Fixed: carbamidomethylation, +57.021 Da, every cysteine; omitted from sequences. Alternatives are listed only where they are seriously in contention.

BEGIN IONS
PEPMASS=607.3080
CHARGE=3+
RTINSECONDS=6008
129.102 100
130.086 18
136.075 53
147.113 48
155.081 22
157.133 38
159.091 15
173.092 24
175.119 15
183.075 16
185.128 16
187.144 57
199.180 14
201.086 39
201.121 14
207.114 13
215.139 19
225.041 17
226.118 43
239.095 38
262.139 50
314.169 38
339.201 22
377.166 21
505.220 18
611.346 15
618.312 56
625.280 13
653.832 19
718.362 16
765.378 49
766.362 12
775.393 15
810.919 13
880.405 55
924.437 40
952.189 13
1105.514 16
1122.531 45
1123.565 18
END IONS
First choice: EAALEAINKDFLQDDK (confident)
Elemental formula: C79H126N20O29
Precursor error: +1.2 ppm
Share of listed intensity explained: 59%
Backbone bonds with an ion: 11 of 15
Source protein: AIF1 (MEDL_35695, A0A8S3SW58)
Location: 26-41
Taxon: Mytilus edulis
Fragment matches: 147.113 = y1 +K; 262.139 = y2 +D; 377.166 = y3 +D; 505.220 = y4 +Q; 618.312 = y5 +L; 765.378 = y6 +F; 880.405 = y7 +D; 1122.531 = y9 +NK; 653.832 = y11²⁺ +AI; 718.362 = y12²⁺ +E; 201.086 = b2 +EA; 129.102 = y1-H2O; 130.086 = y1-NH3; 1105.514 = y9-NH3; 183.075 = b2-H2O; 173.092 = a2; 157.133 = int. AL-CO; 185.128 = int. AL; 314.169 = int. ALE

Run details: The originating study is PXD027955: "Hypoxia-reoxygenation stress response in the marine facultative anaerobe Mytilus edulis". Sample organism: Mytilus edulis. Protease for the digest: trypsin. Mass spectrometer: Q Exactive.